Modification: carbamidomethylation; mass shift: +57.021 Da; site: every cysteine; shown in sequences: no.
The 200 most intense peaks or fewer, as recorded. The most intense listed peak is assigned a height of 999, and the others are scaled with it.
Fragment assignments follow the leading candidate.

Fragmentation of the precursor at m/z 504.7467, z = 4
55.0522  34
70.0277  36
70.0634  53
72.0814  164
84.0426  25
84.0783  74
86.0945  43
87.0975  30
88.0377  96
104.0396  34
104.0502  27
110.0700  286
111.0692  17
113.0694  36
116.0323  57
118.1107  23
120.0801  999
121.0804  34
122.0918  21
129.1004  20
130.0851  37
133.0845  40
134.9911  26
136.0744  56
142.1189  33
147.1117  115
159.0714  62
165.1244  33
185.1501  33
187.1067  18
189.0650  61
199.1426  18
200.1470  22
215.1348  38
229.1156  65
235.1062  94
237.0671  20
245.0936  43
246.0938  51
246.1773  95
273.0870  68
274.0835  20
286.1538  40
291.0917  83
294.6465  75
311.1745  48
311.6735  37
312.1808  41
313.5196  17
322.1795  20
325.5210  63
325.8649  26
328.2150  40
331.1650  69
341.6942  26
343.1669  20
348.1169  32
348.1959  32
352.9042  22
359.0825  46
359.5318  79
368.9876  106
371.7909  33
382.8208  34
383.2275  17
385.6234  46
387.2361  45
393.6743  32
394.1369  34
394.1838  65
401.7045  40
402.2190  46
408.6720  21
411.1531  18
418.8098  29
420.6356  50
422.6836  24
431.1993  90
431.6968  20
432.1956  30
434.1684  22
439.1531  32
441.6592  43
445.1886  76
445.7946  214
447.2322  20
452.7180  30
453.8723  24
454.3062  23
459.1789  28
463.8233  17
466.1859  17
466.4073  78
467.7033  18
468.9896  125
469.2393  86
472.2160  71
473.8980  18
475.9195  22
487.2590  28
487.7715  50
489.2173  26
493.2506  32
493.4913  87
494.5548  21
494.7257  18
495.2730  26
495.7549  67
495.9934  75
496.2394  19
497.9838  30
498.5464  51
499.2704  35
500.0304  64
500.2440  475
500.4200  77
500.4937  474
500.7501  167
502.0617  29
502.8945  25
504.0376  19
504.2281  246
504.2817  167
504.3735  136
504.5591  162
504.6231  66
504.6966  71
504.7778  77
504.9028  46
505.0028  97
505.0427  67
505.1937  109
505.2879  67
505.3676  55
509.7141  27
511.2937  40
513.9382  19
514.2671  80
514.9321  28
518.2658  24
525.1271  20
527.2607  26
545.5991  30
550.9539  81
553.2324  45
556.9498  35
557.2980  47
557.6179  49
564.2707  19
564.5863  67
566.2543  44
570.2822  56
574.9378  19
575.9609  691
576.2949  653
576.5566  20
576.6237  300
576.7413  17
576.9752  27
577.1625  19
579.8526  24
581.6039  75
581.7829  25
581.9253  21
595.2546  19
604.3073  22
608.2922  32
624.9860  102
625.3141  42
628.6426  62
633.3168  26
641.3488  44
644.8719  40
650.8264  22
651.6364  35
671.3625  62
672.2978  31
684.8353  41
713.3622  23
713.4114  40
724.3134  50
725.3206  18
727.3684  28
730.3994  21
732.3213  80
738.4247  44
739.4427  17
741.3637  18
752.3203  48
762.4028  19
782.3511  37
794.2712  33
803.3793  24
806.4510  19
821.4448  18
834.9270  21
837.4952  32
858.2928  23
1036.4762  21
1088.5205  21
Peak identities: y1 at 147.11, y2 at 246.18, y4 at 511.29, y6 at 738.42, y7 at 837.50, y8++ at 487.77, y8+++ at 325.52, y13+++ at 513.94, y14++ at 834.93, y14+++ at 556.95, y15+++ at 575.96, y16+++ at 624.99, y16++++ at 468.99, b2 at 291.09, b3 at 348.12, b7 at 858.29, y1-H2O at 129.10, y1-NH3 at 130.09, b2-H2O at 273.09, b7-H2O++ at 420.64, a1 at 116.03, precursor-H2O++++ at 500.24, precursor-NH3++++ at 500.49, internal VV at 199.14, internal QQH at 394.18, internal GEDH at 439.15, internal VQQH at 493.25, immonium V at 72.08, immonium E-H2O at 84.04, immonium L/I at 86.09, immonium D at 88.04, immonium H at 110.07, immonium F at 120.08, y16++++ M+1 at 469.24, y15+++ M+1 at 576.29
Ranked matches:
1. (+27.99)-DFGEDHEALHVVQQHVK | likely, 80%
2. something unlisted | unlikely, 20%

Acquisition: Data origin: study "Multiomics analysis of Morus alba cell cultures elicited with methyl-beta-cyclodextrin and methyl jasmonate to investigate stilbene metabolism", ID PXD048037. The sample was sourced from Morus alba. The sample: material: suspension culture cells; extract: total protein, phenol extraction, tryptic digest; time: 72 h. The proteins had been digested by trypsin. Acquisition: CID on 6550 iFunnel Q-TOF LC/MS.